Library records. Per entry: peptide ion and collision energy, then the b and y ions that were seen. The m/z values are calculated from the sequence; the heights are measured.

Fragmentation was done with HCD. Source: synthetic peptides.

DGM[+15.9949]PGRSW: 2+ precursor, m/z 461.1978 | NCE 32
173.056 5 b2+
205.097 3 y1+
292.129 2 y2+
301.656 6 y5++
320.091 11 b3+
505.252 5 y4+
602.305 100 y5+

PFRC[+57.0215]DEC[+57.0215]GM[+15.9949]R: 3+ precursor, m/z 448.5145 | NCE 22
175.119 4 y1+
245.128 4 b2+
270.107 7 y4++
281.134 1 b4++
322.154 1 y2+
338.647 53 b5++
379.176 22 y3+
401.230 1 b3+
403.169 35 b6++
483.184 12 b7++
511.695 2 b8++
539.206 29 y4+
550.208 43 y8++
585.212 3 b9++
623.742 100 y9++
668.249 22 y5+
676.287 4 b5+
805.330 6 b6+

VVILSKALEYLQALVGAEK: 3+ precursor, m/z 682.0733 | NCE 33
147.113 47 y1+
199.144 91 b2+
312.228 32 b3+
404.214 71 y4+
503.282 48 y5+
546.308 25 y10++
558.837 9 b10++
616.366 57 y6+
687.404 100 y7+
766.938 11 y14++
810.454 19 y15++
815.462 73 y8+
824.560 7 b8+
866.996 21 y16++
923.538 47 y17++
928.546 26 y9+
953.603 43 b9+
973.072 7 y18++
1091.609 23 y10+
1116.666 28 b10+
1220.652 17 y11+
1333.736 19 y12+
1404.773 21 y13+

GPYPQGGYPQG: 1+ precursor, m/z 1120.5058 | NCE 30
155.081 8 b2+
204.098 5 y2+
301.151 83 y3+
318.145 19 b3+
415.198 7 b4+
464.214 14 y4+
521.235 2 y5+
578.257 6 y6+
600.278 14 b6+
657.299 20 b7+
706.315 5 y7+
803.368 100 y8+
820.362 62 b8+
917.415 2 b9+
966.432 5 y9+
1045.474 5 b10+

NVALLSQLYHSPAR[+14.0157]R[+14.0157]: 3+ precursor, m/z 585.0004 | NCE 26
214.119 16 b2+
285.156 9 b3+
398.240 4 b4+
457.751 1 y7++
514.293 3 y8++
578.323 3 y9++
621.839 19 y10++
678.381 29 y11++
734.923 29 y12++
770.441 100 y13++

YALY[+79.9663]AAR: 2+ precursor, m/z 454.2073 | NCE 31
175.119 12 y1+
235.108 25 b2+
246.156 4 y2+
317.193 14 y3+
337.157 20 y5++
372.676 6 y6++
560.223 55 y4+
673.307 100 y5+
744.344 70 y6+

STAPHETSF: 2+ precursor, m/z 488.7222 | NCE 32
166.086 100 y1+
189.087 62 b2+
253.118 37 y2+
260.124 2 b3+
354.166 3 y3+
359.164 1 y6++
362.667 2 b7++
394.682 5 y7++
445.206 3 y8++
483.209 4 y4+
494.236 7 b5+
620.267 56 y5+
623.278 28 b6+
717.320 76 y6+
724.326 18 b7+
788.357 58 y7+
811.358 15 b8+
889.405 4 y8+

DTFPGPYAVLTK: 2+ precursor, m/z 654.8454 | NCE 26
147.113 2 y1+
217.082 11 b2+
248.160 2 y2+
361.245 3 y3+
364.150 3 b3+
396.237 5 y7++
424.747 2 y8++
460.313 1 y4+
461.203 1 b4+
473.274 100 y9++
531.350 1 y5+
546.808 36 y10++
791.466 7 y7+
848.488 13 y8+
945.540 84 y9+
1092.609 3 y10+

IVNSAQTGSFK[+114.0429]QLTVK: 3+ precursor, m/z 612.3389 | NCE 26
147.113 8 y1+
213.160 25 b2+
246.181 3 y2+
327.203 3 b3+
347.229 5 y3+
415.758 1 y6++
460.313 3 y4+
489.293 2 y7++
561.319 1 y9++
588.372 4 y5+
675.872 6 y11++
711.391 8 y12++
754.907 20 y13++
795.418 3 b14++
811.928 100 y14++
830.509 3 y6+
861.463 21 y15++
977.578 3 y7+
1064.610 5 y8+
1121.631 10 y9+
1222.679 12 y10+
1350.738 3 y11+